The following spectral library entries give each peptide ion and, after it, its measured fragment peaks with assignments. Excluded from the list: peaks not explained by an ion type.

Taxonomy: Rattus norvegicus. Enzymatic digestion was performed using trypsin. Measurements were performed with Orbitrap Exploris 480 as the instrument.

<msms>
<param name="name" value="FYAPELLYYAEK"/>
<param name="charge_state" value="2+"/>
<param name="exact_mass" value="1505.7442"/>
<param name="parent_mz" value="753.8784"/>
<mz>120.081 129.102 136.076 141.102 147.113 169.097 199.108 207.113 215.139 227.102 235.107 243.133 258.144 276.155 283.144 298.140 311.139 340.186 347.193 382.177 411.224 453.271 510.256 563.294 616.333 673.319 779.397 786.403 899.488 1028.529 1125.582 1196.620</mz>
<I>86 44 81 13 14 12 14 5 6 27 5 5 5 5 100 5 51 23 10 5 5 12 17 17 7 21 7 16 21 16 34 16</I>
<ion>"imm. F" "y1-18" "imm. Y" "int(AP-28)" "y1" "int(AP)" "int(PE-28)" "int(YA-28)" "int(EL-28)" "int(PE)" "int(YA)" "int(EL)" "y2-18" "y2" "a2" "int(APE)" "b2" "int(PEL)" "y3" "b3" "int(APEL)" "int(PELL)" "y4" "y9^2" "int(PELLY)" "y5" "int(PELLYY)" "y6" "y7" "y8" "y9" "y10"</ion>
</msms>
P(correct): 99%

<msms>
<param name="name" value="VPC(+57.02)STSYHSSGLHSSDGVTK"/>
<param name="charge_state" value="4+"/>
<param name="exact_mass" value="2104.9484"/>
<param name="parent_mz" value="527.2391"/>
<mz>129.102 133.043 136.076 147.113 169.133 248.161 404.250 606.311 693.342 830.400 994.939 1003.948 1004.449 1174.571 1311.621 1749.807 1909.831</mz>
<I>98 8 100 37 9 19 8 10 19 10 10 15 25 14 13 12 7</I>
<ion>"y1-18" "imm. C(cam)" "imm. Y" "y1" "a2" "y2" "y4" "y6" "y7" "y8" "y19-18^2" "y19^2" "y19^2 13C" "y12" "y13" "y17" "y18"</ion>
</msms>
P(correct): 90%

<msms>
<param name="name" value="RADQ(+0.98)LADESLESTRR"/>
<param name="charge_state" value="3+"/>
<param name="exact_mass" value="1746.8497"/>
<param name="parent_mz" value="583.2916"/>
<mz>175.119 343.173 472.215 519.300 577.288 577.616 585.298 631.315 656.335 744.398 771.363 848.458 900.402 977.500 987.440 1229.562 1405.690 1591.758</mz>
<I>100 33 23 42 39 87 30 34 18 13 74 48 24 84 23 11 26 50</I>
<ion>"y1" "b3" "b4" "y4" "precursor-18^3" "precursor-17^3" "b5" "y5-17" "b6" "y6-17" "b7" "y7" "b8" "y8" "b9" "b11" "y12" "y14"</ion>
</msms>
P(correct): 99%